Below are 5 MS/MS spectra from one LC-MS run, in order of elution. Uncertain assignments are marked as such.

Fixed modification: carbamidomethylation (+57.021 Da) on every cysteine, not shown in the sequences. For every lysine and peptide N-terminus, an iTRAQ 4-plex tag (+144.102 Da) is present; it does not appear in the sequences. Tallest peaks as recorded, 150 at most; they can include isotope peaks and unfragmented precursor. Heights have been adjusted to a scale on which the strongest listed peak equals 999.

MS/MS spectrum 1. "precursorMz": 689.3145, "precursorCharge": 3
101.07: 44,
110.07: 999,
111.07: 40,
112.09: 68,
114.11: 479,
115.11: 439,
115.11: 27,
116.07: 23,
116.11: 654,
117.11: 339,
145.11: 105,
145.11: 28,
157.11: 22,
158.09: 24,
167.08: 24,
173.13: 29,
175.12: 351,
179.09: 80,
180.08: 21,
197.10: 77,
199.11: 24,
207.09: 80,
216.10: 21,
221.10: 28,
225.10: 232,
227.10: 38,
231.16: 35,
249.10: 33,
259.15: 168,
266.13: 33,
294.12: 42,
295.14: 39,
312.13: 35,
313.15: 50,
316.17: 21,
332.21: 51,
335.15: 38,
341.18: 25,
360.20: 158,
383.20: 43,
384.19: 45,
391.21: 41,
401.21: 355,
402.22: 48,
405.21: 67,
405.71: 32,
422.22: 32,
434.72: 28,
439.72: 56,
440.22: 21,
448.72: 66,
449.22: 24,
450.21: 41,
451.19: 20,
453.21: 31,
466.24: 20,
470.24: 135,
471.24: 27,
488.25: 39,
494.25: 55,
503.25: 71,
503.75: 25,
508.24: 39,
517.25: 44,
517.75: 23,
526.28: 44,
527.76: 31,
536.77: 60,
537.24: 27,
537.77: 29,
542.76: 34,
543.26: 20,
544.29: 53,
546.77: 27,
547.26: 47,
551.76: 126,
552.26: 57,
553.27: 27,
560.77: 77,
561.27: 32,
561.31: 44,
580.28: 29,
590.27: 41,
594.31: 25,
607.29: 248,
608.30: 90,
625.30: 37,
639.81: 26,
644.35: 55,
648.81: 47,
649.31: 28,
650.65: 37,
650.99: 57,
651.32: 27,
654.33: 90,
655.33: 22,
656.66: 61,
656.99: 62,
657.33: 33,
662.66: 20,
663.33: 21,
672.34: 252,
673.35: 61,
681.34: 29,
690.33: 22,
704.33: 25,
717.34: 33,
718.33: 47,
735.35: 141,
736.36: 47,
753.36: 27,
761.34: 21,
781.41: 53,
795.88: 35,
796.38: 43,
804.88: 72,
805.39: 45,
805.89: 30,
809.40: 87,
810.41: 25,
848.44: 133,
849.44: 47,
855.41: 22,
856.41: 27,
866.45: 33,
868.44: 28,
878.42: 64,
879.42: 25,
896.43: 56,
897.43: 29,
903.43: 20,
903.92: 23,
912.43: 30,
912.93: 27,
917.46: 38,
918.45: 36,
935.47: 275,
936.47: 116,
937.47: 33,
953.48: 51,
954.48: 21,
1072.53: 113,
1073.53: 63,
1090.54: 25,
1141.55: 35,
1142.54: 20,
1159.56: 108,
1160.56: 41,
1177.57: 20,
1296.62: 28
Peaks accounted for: 101.07 [Q immonium] | 110.07 [H immonium] | 111.07 [H immonium isotope] | 112.09 [R-NH3 immonium] | 114.11 [tag reporter] | 115.11 [tag reporter] | 115.11 [tag reporter] | 116.11 [tag reporter] | 117.11 [tag reporter] | 145.11 [intact tag] | 157.11 [y1-H2O] | 158.09 [y1-NH3] | 175.12 [y1] | 197.10 [int(HS-CO)] | 199.11 [int(TP)] | 207.09 [int(HS-H2O)] | 216.10 [int(SQ)] | 225.10 [int(HS)] | 227.10 [int(PE)] | 231.16 [a1] | 259.15 [b1] | 266.13 [int(QH)] | 294.12 [int(SHS-H2O)] | 295.14 [int(PSQ-H2O)] | 312.13 [int(SHS)] | 313.15 [int(PSQ)] | 332.21 [a2] | 360.20 [b2] | 383.20 [y3-H2O] | 384.19 [y3-NH3] | 401.21 [y3] | 402.22 [y3 isotope] | 405.21 [b6^2+] | 405.71 [b6^2+ isotope] | 439.72 [b7-H2O^2+] | 440.22 [b7-H2O^2+ isotope] | 448.72 [b7^2+] | 449.22 [b7^2+ isotope] | 450.21 [int(PSQH)] | 466.24 [int(HSIQ)] | 470.24 [y4-H3PO4] | 471.24 [y4-H3PO4 isotope] | 508.24 [b8-H2O^2+] | 517.25 [b8^2+] | 517.75 [b8^2+ isotope] | 526.28 [b4-H2O] | 536.77 [y9-H3PO4^2+] | 537.24 [int(PSQHS)] | 544.29 [b4] | 551.76 [b9-H2O^2+] | 552.26 [b9-H2O^2+ isotope] | 560.77 [b9^2+] | 561.27 [b9^2+ isotope] | 580.28 [y10-H3PO4^2+] | 607.29 [y5-H3PO4] | 608.30 [y5-H3PO4 isotope] | 644.35 [a5] | 648.81 [y11-H3PO4^2+] | 649.31 [y11-H3PO4^2+ isotope] | 654.33 [b5-H2O] | 655.33 [b5-H2O isotope] | 656.66 [parent-H3PO4^3+] | 656.99 [parent-H3PO4^3+ isotope] | 657.33 [parent-H3PO4^3+ 2nd isotope] | 672.34 [b5] | 673.35 [b5 isotope] | 681.34 [b11^2+] | 735.35 [y6-H3PO4] | 736.36 [y6-H3PO4 isotope] | 781.41 [a6] | 804.88 [y14-H3PO4^2+] | 805.39 [y14-H3PO4^2+ isotope] | 805.89 [y14-H3PO4^2+ 2nd isotope] | 809.40 [b6] | 810.41 [b6 isotope] | 848.44 [y7-H3PO4] | 849.44 [y7-H3PO4 isotope] | 855.41 [y15-H3PO4^2+] | 868.44 [a7] | 878.42 [b7-H2O] | 879.42 [b7-H2O isotope] | 896.43 [b7] | 897.43 [b7 isotope] | 935.47 [y8-H3PO4] | 936.47 [y8-H3PO4 isotope] | 937.47 [y8-H3PO4 2nd isotope] | 1072.53 [y9-H3PO4] | 1073.53 [y9-H3PO4 isotope] | 1159.56 [y10-H3PO4] | 1160.56 [y10-H3PO4 isotope] | 1296.62 [y11-H3PO4]
Putative peptide: NTPSQHSHSIQHS[Phospho]PER
Estimated probability: 85%
Lower-ranked matches: NTPSQHSHS[Phospho]IQHSPER - 10%
Mods: phosphorylation on S13; Precursor mass error: -1.5 ppm; Explained intensity: 83%; Protein match: Bcl-2-associated transcription factor 1 (Bclaf1, Q8K019); Location: 255-270; Protein's organism: Mus musculus; Order not fixed by the main ion series: P3-S4, I10-Q11, H12-S13, P14-E15

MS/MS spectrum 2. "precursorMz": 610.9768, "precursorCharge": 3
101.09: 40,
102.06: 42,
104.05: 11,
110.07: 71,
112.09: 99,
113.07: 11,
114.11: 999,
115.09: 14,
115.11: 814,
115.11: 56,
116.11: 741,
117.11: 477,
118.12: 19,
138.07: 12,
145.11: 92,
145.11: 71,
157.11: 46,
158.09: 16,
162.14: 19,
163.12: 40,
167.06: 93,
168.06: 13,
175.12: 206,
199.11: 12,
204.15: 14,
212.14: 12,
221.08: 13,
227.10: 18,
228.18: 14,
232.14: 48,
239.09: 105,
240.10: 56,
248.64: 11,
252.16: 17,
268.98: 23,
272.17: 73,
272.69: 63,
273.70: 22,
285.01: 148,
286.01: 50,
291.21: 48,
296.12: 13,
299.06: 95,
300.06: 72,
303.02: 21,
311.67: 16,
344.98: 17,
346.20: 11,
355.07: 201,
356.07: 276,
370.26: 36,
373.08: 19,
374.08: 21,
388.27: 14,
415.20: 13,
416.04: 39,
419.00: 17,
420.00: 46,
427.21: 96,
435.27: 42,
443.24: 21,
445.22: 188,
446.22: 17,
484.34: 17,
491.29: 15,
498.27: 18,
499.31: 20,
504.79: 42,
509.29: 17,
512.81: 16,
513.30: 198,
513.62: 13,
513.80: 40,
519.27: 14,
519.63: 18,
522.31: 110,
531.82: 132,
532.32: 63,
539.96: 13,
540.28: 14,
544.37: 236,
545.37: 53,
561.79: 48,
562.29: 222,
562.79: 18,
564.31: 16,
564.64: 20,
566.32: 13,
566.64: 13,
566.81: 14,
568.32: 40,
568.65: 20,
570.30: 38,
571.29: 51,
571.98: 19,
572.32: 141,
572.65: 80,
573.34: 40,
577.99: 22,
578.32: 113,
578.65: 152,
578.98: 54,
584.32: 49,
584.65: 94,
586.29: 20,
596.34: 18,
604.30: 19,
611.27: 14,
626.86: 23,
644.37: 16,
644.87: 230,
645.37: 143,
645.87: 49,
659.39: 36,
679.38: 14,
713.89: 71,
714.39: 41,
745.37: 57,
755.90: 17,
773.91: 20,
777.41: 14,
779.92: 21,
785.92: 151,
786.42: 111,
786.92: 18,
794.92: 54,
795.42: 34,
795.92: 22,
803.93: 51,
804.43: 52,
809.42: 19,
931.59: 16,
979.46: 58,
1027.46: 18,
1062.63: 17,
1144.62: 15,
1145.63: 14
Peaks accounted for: 102.06 [E immonium] | 104.05 [M immonium] | 112.09 [R-NH3 immonium] | 114.11 [tag reporter] | 115.11 [tag reporter] | 115.11 [tag reporter] | 116.11 [tag reporter] | 117.11 [tag reporter] | 118.12 [tag reporter isotope] | 145.11 [intact tag] | 157.11 [y1-H2O] | 158.09 [y1-NH3] | 175.12 [y1] | 204.15 [a1] | 232.14 [b1] | 272.17 [y2] | 272.69 [y3^2+] | 445.22 [b4-H3PO4] | 446.22 [b4-H3PO4 isotope] | 519.27 [int(MKD)] | 531.82 [y6^2+] | 532.32 [y6^2+ isotope] | 544.37 [y3] | 545.37 [y3 isotope] | 578.32 [parent-H3PO4^3+] | 578.65 [parent-H3PO4^3+ isotope] | 578.98 [parent-H3PO4^3+ 2nd isotope] | 596.34 [y7^2+] | 644.87 [y8^2+] | 645.37 [y8^2+ isotope] | 645.87 [y8^2+ 2nd isotope] | 659.39 [y4] | 679.38 [y9-H3PO4^2+] | 745.37 [int(PEMKD)] | 779.92 [b11-H3PO4^2+] | 931.59 [y5] | 1062.63 [y6]
Putative peptide: SGSS[Phospho]PEMKDKPR
Estimated probability: 90%
Lower-ranked matches: SGS[Phospho]SPEMKDKPR - 5%
Mods: phosphorylation on S4; Precursor mass error: +0.7 ppm; Explained intensity: 55%; Protein match: Serine/arginine repetitive matrix protein 2 (Srrm2, Q8BTI8); Location: 1554-1565; Protein's organism: Mus musculus; Order not fixed by the main ion series: G2-S4

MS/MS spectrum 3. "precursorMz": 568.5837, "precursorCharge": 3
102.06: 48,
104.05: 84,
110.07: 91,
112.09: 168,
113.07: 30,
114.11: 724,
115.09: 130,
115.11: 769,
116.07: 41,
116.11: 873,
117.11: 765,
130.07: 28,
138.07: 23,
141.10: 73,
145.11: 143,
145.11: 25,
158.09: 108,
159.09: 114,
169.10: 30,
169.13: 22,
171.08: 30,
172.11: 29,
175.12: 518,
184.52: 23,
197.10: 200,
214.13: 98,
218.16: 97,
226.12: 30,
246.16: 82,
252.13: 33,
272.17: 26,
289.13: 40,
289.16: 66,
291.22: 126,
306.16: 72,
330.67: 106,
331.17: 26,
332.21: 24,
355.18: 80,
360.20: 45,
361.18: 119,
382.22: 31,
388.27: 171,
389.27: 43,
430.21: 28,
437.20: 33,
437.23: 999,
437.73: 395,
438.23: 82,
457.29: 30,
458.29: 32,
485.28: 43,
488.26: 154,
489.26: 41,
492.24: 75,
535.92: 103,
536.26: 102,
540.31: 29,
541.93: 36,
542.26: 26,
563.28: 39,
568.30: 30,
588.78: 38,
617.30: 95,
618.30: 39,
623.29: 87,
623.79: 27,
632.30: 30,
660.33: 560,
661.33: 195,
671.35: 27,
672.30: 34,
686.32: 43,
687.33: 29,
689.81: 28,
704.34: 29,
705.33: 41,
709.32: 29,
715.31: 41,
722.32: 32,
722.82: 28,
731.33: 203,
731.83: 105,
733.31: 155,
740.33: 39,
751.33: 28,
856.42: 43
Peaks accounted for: 104.05 [M immonium] | 112.09 [R-NH3 immonium] | 114.11 [tag reporter] | 115.11 [tag reporter] | 116.11 [tag reporter] | 117.11 [tag reporter] | 141.10 [int(PA-CO)] | 145.11 [intact tag] | 158.09 [y1-NH3] | 159.09 [W immonium] | 169.10 [int(PA)] | 175.12 [y1] | 214.13 [int(GR)] | 218.16 [a1] | 246.16 [b1] | 289.13 [y2-NH3] | 306.16 [y2] | 330.67 [y5^2+] | 331.17 [y5^2+ isotope] | 355.18 [int(PAW)] | 361.18 [b2] | 382.22 [int(GRPA)] | 430.21 [b3-H3PO4] | 437.23 [y7^2+] | 437.73 [y7^2+ isotope] | 438.23 [y7^2+ 2nd isotope] | 492.24 [y3] | 535.92 [parent-H3PO4^3+] | 536.26 [parent-H3PO4^3+ isotope] | 563.28 [y4] | 588.78 [y10^2+] | 623.29 [y11-H3PO4^2+] | 623.79 [y11-H3PO4^2+ isotope] | 660.33 [y5] | 661.33 [y5 isotope] | 733.31 [b6-H3PO4] | 856.42 [y7-NH3]
Putative peptide: TDS[Phospho]TSDGRPAWMR
Estimated probability: 90%
Mods: phosphorylation on S3; Precursor mass error: +2.1 ppm; Explained intensity: 75%; Protein match: Cytoplasmic dynein 1 heavy chain 1 (Dync1h1, Q9JHU4); Location: 4364-4376; Protein's organism: Mus musculus; Order not fixed by the main ion series: T4-D6, G7-R8

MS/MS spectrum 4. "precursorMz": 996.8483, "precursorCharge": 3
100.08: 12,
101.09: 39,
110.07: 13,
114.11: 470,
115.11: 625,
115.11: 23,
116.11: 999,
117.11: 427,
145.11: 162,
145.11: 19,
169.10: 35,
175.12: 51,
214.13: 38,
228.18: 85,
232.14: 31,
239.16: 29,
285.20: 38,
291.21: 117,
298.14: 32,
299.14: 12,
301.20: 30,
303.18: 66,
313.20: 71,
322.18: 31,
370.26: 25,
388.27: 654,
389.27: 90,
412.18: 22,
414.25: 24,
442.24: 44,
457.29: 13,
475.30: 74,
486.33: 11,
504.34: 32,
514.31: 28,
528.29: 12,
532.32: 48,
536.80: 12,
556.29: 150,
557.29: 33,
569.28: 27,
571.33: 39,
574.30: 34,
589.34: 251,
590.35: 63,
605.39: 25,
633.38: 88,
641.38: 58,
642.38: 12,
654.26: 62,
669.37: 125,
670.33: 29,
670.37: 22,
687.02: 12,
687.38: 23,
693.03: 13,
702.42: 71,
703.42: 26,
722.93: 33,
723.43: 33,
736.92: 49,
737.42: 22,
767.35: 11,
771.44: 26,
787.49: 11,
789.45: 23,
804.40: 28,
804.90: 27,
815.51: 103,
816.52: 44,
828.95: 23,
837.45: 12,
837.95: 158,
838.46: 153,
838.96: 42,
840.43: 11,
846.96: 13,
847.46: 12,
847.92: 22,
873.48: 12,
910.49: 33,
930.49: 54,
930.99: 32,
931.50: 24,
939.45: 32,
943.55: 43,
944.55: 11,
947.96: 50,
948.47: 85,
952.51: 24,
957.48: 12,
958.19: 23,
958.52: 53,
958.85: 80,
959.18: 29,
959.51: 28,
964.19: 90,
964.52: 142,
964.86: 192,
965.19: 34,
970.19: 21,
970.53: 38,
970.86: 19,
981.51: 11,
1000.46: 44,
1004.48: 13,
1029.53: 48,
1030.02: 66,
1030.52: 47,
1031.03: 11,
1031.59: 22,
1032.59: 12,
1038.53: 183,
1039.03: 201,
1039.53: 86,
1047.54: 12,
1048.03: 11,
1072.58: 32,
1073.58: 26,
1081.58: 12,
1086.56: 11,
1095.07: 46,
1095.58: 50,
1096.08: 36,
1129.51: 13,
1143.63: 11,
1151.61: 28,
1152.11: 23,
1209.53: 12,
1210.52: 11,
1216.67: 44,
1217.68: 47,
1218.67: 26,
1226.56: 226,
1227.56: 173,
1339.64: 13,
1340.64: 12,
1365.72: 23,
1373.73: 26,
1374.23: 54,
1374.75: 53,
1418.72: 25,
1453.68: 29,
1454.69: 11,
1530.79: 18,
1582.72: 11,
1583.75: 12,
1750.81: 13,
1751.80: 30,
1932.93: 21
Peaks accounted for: 114.11 [tag reporter] | 115.11 [tag reporter] | 115.11 [tag reporter] | 116.11 [tag reporter] | 117.11 [tag reporter] | 145.11 [intact tag] | 232.14 [b1] | 291.21 [y1] | 370.26 [y2-H2O] | 388.27 [y2] | 389.27 [y2 isotope] | 457.29 [y3-H2O] | 475.30 [y3] | 486.33 [b2-H2O] | 504.34 [b2] | 514.31 [y4-H2O] | 532.32 [y4] | 536.80 [b7-H3PO4^2+] | 571.33 [y5-H2O] | 589.34 [y5] | 590.35 [y5 isotope] | 605.39 [a3] | 633.38 [b3] | 736.92 [b10-H3PO4^2+] | 737.42 [b10-H3PO4^2+ isotope] | 815.51 [y7] | 816.52 [y7 isotope] | 837.45 [y14-NH3^2+] | 837.95 [b12-H3PO4^2+] | 838.46 [b12-H3PO4^2+ isotope] | 838.96 [b12-H3PO4^2+ 2nd isotope] | 873.48 [b13-H3PO4^2+] | 930.49 [b14-H3PO4^2+] | 930.99 [b14-H3PO4^2+ isotope] | 931.50 [b14-H3PO4^2+ 2nd isotope] | 943.55 [b6-H3PO4] | 944.55 [b6-H3PO4 isotope] | 964.19 [parent-H3PO4^3+] | 964.52 [parent-H3PO4^3+ isotope] | 964.86 [parent-H3PO4^3+ 2nd isotope] | 965.19 [parent-H3PO4^3+ 3rd isotope] | 1029.53 [y18-H2O^2+] | 1031.59 [y9] | 1032.59 [y9 isotope] | 1072.58 [b7-H3PO4] | 1073.58 [b7-H3PO4 isotope] | 1143.63 [b8-H3PO4] | 1151.61 [b18-H3PO4^2+] | 1152.11 [b18-H3PO4^2+ isotope] | 1216.67 [y11] | 1217.68 [y11 isotope] | 1218.67 [y11 2nd isotope] | 1418.72 [y13]
Putative peptide: SKES[Phospho]LQEAGKSDANTDLIGGSPK
Estimated probability: 98%
Mods: phosphorylation on S4; Precursor mass error: -2.3 ppm; Explained intensity: 61%; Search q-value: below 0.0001; Protein match: Monocarboxylate transporter 1 (Slc16a1, P53986); Location: 210-232; Protein's organism: Mus musculus; Order not fixed by the main ion series: S4-K10, S11-D12, A13-N14, T15-D16

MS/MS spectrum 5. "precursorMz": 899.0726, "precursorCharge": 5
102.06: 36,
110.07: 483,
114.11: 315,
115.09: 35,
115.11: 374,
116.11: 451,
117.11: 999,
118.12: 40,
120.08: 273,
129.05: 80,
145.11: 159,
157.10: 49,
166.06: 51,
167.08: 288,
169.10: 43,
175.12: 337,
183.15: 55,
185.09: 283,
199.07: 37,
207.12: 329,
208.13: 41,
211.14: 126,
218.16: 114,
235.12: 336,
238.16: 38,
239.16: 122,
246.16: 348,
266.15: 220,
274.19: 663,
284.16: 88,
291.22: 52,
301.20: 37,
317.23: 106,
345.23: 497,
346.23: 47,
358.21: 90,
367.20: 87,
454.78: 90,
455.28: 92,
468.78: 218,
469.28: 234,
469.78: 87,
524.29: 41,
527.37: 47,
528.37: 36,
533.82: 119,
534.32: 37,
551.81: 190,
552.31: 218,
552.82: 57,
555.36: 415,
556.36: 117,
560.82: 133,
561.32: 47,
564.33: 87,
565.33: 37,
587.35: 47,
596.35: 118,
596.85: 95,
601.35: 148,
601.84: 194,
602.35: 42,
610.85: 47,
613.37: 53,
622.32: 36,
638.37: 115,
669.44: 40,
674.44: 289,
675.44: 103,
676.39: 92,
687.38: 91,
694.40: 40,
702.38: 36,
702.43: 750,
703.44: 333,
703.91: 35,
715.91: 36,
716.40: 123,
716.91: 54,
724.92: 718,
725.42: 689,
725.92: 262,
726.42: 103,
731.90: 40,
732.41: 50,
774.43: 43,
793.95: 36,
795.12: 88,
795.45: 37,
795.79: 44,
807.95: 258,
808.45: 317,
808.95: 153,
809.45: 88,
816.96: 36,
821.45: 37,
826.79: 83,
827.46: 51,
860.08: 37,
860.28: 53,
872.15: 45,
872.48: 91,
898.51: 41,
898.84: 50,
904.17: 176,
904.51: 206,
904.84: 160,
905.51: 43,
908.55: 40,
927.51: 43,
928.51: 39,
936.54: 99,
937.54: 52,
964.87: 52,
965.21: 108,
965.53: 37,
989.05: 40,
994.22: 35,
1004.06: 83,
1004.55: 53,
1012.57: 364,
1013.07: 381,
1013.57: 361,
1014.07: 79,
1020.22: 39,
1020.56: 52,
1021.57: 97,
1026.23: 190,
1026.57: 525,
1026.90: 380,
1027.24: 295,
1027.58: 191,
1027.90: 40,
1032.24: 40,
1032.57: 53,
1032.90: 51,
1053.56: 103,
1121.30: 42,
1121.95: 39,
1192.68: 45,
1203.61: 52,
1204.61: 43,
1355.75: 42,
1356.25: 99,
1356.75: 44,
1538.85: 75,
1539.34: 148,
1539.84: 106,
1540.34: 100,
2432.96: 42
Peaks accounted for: 102.06 [E immonium] | 110.07 [H immonium] | 114.11 [tag reporter] | 115.11 [tag reporter] | 116.11 [tag reporter] | 117.11 [tag reporter] | 118.12 [tag reporter isotope] | 120.08 [F immonium] | 145.11 [intact tag] | 157.10 [int(PS-CO)] | 167.08 [int(PS-H2O)] | 169.10 [int(PA)] | 175.12 [y1] | 183.15 [int(PL-CO)] | 185.09 [int(PS)] | 207.12 [int(PH-CO)] | 208.13 [int(PH-CO) isotope] | 211.14 [int(PL)] | 218.16 [a1] | 235.12 [int(PH)] | 246.16 [b1] | 266.15 [int(VPS-H2O)] | 274.19 [y2] | 284.16 [int(VPS)] | 317.23 [a2] | 345.23 [b2] | 346.23 [b2 isotope] | 358.21 [int(PLF)] | 468.78 [b7^2+] | 469.28 [b7^2+ isotope] | 469.78 [b7^2+ 2nd isotope] | 527.37 [a4] | 533.82 [y9^2+] | 534.32 [y9^2+ isotope] | 551.81 [b9-H3PO4^2+] | 552.31 [b9-H3PO4^2+ isotope] | 552.82 [b9-H3PO4^2+ 2nd isotope] | 555.36 [b4] | 556.36 [b4 isotope] | 601.35 [b10-H3PO4^2+] | 601.84 [b10-H3PO4^2+ isotope] | 602.35 [b10-H3PO4^2+ 2nd isotope] | 613.37 [y5] | 674.44 [a5] | 675.44 [a5 isotope] | 676.39 [y12^2+] | 687.38 [int(PTESK)] | 702.43 [b5] | 703.44 [b5 isotope] | 715.91 [y13-H2O^2+] | 716.40 [y13-NH3^2+] | 716.91 [y13-NH3^2+ isotope] | 724.92 [y13^2+] | 725.42 [y13^2+ isotope] | 725.92 [y13^2+ 2nd isotope] | 726.42 [y13^2+ 3rd isotope] | 807.95 [y15-H3PO4^2+] | 808.45 [y15-H3PO4^2+ isotope] | 808.95 [y15-H3PO4^2+ 2nd isotope] | 809.45 [y15-H3PO4^2+ 3rd isotope] | 908.55 [a7] | 936.54 [b7] | 937.54 [b7 isotope] | 1012.57 [y19-H3PO4^2+] | 1013.07 [y19-H3PO4^2+ isotope] | 1013.57 [y19-H3PO4^2+ 2nd isotope] | 1014.07 [y19-H3PO4^2+ 3rd isotope] | 1355.75 [y24-H3PO4^2+] | 1356.25 [y24-H3PO4^2+ isotope] | 1356.75 [y24-H3PO4^2+ 2nd isotope]
Putative peptide: TVPLFPHPS[Phospho]VPSLSPTESKPALQPS[Phospho]PPTSPVRTPLEVR
Estimated probability: 45%
Lower-ranked matches: TVPLFPHPS[Phospho]VPSLS[Phospho]PTESKPALQPSPPTSPVRTPLEVR - 15%; TVPLFPHPSVPSLS[Phospho]PTESKPALQPS[Phospho]PPTSPVRTPLEVR - 10%; TVPLFPHPS[Phospho]VPSLSPTES[Phospho]KPALQPSPPTSPVRTPLEVR - 5%

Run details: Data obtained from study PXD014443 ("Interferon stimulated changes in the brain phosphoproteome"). The material is from Mus musculus. Sample details: material: primary astrocytes; extract: singly phosphorylated peptides; fraction: 2. Protease used: trypsin. Instrument used: Q Exactive.